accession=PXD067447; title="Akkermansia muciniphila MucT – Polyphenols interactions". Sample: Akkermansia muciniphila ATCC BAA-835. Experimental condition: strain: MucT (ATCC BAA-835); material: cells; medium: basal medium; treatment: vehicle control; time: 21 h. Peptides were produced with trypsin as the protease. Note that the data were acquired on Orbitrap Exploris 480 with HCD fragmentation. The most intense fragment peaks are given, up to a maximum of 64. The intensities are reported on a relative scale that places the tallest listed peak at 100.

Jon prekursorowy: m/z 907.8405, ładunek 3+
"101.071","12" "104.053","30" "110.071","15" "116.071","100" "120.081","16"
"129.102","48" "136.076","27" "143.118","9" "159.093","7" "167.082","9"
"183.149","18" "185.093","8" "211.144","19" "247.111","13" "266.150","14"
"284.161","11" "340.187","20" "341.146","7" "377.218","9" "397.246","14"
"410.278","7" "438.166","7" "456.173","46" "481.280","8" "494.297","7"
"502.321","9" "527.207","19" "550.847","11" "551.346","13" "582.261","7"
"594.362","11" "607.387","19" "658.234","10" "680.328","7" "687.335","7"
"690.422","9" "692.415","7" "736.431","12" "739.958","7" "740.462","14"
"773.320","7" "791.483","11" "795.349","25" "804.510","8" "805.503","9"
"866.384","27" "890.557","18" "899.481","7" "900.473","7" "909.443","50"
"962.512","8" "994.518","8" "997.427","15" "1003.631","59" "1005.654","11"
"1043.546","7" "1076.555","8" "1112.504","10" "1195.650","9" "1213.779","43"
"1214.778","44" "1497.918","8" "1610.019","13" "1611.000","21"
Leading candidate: KAPLPANVVLPLPSVLPLEPDGADAMP [90%]
Formula: C125H205N29O36S | Theoretical neutral mass: 2720.4823 Da | Precursor mass error: +6.4 ppm | Intensity explained: 56% | Cleavages seen: 11 of 26 | Organism: Akkermansia muciniphila | Measured neutral mass: 2720.500 Da | Order not fixed by the main ion series: K1-L4, P5-N7, P13-L16, P17-E19, P20-A25
Marked peaks: imm(M) (104.053); y1 (116.071); y2 (247.111); internal PSV-H2O (266.150); internal PSV (284.161); internal PLE (340.187); internal PDGA (341.146); internal LPSV (397.246); b4 (410.278); internal PDGAD (456.173); internal PANVV (481.280); internal PLPSV (494.297); b10++ (502.321); b11++ (550.847); b11++ isotope (551.346); internal PANVVL (594.362); b12++ (607.387); b14-H2O++ (690.422); b7 (692.415); b15-H2O++ (739.958); b15-NH3++ (740.462); y8 (773.320); b8 (791.483); b16++ (805.503); b9 (890.557); y10-H2O (997.427); b10 (1003.631); y11 (1112.504); b12 (1213.779); b12 isotope (1214.778); b16 (1610.019)